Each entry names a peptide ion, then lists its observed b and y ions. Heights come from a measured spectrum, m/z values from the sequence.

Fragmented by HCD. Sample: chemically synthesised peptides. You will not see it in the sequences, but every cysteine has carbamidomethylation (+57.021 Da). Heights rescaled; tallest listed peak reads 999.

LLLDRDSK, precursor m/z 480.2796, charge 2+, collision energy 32
147.113	60	y1
227.175	230	b2
234.145	380	y2
367.196	70	y6++
423.738	180	y7++
505.273	90	y4
611.388	10	b5
620.300	190	y5
726.414	400	b6
733.384	999	y6
813.446	30	b7
846.468	280	y7

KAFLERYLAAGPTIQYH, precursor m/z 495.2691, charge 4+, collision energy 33
156.077	999	y1
200.139	50	b2
280.645	70	y4++
319.140	430	y2
347.208	20	b3
373.221	20	b6++
379.695	200	y6++
447.199	190	y3
454.753	60	b7++
511.295	150	b8++
546.814	250	b9++
560.283	180	y4
582.332	100	b10++
589.334	10	b5
610.843	290	b11++
617.325	10	y16+++
659.369	20	b12++
661.330	120	y5
709.893	30	b13++
758.383	20	y6

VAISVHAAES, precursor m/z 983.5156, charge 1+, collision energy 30
171.113	60	b2
284.197	80	b3
371.229	160	b4
470.297	120	b5
514.226	999	y5
607.356	689	b6
613.294	130	y6
678.393	719	b7
700.326	150	y7
749.430	470	b8
813.410	80	y8
878.473	410	b9
884.447	30	y9

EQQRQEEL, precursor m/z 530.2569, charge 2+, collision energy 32
132.102	739	y1
258.108	270	b2
542.268	390	b4
670.327	250	b5
674.347	320	y5
799.369	579	b6
802.405	999	y6
928.412	490	b7